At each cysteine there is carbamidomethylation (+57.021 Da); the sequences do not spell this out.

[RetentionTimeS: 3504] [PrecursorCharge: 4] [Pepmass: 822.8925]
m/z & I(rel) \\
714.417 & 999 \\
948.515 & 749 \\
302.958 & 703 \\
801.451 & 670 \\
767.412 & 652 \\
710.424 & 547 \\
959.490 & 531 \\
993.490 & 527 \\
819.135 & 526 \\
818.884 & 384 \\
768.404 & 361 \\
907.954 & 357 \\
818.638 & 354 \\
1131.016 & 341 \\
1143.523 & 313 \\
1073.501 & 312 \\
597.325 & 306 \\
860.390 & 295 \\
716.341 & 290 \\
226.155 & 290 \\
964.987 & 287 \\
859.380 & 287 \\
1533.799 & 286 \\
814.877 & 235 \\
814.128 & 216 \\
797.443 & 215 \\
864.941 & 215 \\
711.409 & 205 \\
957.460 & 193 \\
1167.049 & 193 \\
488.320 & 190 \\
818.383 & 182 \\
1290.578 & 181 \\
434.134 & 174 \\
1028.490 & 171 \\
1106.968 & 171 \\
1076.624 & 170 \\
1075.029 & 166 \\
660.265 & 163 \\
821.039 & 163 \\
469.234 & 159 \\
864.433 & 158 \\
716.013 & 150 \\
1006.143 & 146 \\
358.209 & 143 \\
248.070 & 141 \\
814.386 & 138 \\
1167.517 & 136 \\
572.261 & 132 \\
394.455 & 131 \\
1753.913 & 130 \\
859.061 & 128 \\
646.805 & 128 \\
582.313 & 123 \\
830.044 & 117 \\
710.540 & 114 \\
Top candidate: KPEELISCADCGNSGHPSCLKFSPELTVR 0.99
Elemental formula: C138H222N40O47S3
Monoisotopic mass: 3287.5373 Da
Explained intensity: 68%
Backbone bonds with an ion: 17 of 28
Protein match: Histone acetyltransferase KAT6A (KAT6A, Q92794)
Neutral mass: 3287.541 Da
Stretches of unproven order: K1-P2, E3-L5, G15-H16, P17-L20, P24-E25, L26-R29
Labelled peaks: 226.16 [b2], 248.07 [internal-SC], 358.21 [y3-NH3], 434.13 [internal-SCAD], 488.32 [y4], 572.26 [b10^2], 582.31 [internal-PEELI], 597.33 [b5], 714.42 [y6], 716.01 [y19^3], 716.34 [y19^3 isotope], 767.41 [y13^2], 797.44 [b7], 801.45 [y7], 818.38 [precursor-H2O^4], 818.64 [precursor-NH3^4], 818.88 [precursor-NH3^4 isotope], 819.14 [precursor-NH3^4 2nd isotope], 830.04 [b22^3], 859.06 [b23^3], 860.39 [y23^3], 864.43 [y15^2], 864.94 [y15^2 isotope], 907.95 [y16^2], 948.52 [y8], 957.46 [b8], 964.99 [y17^2], 993.49 [y18^2], 1028.49 [b9], 1073.50 [y19^2], 1076.62 [y9], 1106.97 [b20^2], 1131.02 [y20^2], 1143.52 [b10], 1533.80 [y13]

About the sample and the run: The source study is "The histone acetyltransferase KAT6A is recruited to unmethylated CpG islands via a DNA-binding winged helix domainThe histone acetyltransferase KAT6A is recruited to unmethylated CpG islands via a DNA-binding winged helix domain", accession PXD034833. Sample source (organism): Homo sapiens. Sample conditions: strain: HEK293; material: cells; extract: FLAG immunoprecipitation. The protein sample was treated with trypsin for digestion. MS/MS on Q Exactive HF, fragmentation by HCD.